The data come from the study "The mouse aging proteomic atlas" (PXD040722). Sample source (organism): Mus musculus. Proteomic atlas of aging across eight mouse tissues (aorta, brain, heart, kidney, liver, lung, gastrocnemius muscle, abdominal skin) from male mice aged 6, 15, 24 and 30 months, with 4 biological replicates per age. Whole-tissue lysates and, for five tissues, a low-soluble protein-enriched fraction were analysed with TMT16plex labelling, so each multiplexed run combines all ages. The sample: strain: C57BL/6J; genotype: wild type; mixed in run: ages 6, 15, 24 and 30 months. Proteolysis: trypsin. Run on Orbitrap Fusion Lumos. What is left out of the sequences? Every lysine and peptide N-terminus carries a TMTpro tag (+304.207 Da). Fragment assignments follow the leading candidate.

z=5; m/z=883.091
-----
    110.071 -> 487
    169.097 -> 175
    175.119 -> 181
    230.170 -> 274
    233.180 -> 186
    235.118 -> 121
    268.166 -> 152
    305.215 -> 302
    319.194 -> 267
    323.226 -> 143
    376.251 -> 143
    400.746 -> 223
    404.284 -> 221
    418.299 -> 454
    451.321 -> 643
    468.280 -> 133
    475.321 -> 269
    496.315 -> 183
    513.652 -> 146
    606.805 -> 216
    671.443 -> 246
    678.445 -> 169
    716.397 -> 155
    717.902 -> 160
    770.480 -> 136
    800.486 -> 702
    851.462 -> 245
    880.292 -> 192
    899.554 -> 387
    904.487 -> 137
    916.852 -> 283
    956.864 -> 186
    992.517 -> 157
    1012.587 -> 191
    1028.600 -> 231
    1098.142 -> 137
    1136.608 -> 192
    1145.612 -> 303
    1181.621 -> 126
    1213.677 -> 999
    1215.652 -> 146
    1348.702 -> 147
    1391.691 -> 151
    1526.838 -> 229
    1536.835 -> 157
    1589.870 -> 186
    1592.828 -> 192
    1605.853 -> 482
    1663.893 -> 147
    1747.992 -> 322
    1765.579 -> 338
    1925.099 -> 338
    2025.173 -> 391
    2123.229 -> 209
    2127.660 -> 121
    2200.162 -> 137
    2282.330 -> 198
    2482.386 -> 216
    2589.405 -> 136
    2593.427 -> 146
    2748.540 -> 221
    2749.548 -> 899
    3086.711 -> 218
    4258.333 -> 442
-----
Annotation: immonium H at 110.071; int(PA) at 169.097; int(HP) at 235.118; int(PAV) at 268.166; cleaved tag at 305.215; b1+ at 418.299; y1+ at 451.321; b2+ at 475.321; y6++ at 496.315; y8+++ at 513.652; b4+ at 671.443; b5+ at 800.486; b6+ at 899.554; y21+++ at 916.852; y13++ at 1012.587; b7+ at 1028.600; b9+ at 1213.677; b12+ at 1526.838; b13+ at 1663.893; y12+ at 1925.099; y14+ at 2123.229; b19-H2O+ at 2200.162; y21+ at 2748.540
Best match: IGPVEVENALAEHPAVAESAVVSSPDKDRGEVVK
Certainty: highly likely, 90%
Mods: only the fixed ones
Formula: C175[13C]21H323N45[15N]6O62
Explained intensity: 44%
Cleavages seen: 15 of 33
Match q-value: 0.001
Neutral mass: 4410.419 Da
Stretches of unproven order: P3-V4, N8-A9, L10-E12, P14-A20, S23-D26, K27-D28, R29-V33